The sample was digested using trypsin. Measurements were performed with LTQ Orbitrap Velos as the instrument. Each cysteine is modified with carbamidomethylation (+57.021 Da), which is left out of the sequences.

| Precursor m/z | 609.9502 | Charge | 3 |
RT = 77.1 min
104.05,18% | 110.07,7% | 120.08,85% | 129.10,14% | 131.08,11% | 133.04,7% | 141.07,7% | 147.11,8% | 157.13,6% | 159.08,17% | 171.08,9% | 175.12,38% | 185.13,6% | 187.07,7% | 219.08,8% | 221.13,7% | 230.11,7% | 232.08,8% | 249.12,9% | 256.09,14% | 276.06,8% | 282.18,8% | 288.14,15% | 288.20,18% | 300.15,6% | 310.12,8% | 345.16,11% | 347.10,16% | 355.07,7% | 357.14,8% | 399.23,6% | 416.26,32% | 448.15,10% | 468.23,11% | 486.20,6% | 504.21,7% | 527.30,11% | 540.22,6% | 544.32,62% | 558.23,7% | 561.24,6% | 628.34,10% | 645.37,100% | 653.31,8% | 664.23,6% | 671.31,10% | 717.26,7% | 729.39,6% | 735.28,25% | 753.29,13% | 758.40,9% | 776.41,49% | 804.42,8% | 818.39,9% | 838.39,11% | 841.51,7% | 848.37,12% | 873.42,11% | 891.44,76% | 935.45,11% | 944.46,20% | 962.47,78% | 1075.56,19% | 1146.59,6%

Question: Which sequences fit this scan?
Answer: GTFTDCALAN[+0.9840]MTQQIR, probability 99%

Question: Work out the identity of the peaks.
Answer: Imm-M 104.05, Imm-F 120.08, a2+ 131.08, Imm-C(cam) 133.04, b2-H2O+ 141.07, AL-CO internal 157.13, b2+ 159.08, y1+ 175.12, AL internal 185.13, AN[+0.9840] internal 187.07, TF-CO internal 221.13, TQ internal 230.11, CA internal 232.08, TF internal 249.12, DC internal 276.06, b3-H2O+ 288.14, y2+ 288.20, LAN[+0.9840] internal 300.15, CAL internal 345.16, DCA internal 347.10, y3-NH3+ 399.23, y3+ 416.26, TDCA internal 448.15, b5-H2O+ 504.21, y4-NH3+ 527.30, y4+ 544.32, y5-NH3+ 628.34, y5+ 645.37, b6-H2O+ 664.23, b7-H2O+ 735.28, b7+ 753.29, y6-H2O+ 758.40, y6+ 776.41, b8-H2O+ 848.37, y7-H2O+ 873.42, y7+ 891.44, y8-H2O+ 944.46, y8+ 962.47, y9+ 1075.56, y10+ 1146.59

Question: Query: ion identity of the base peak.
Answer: The peak at m/z 645.37 is y5+: the last 5 residues (TQQIR), charge 1+.

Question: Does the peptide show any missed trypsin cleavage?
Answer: None.

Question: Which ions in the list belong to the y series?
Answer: y1, y2, y3, y4, y5, y6, y7, y8, y9 and y10.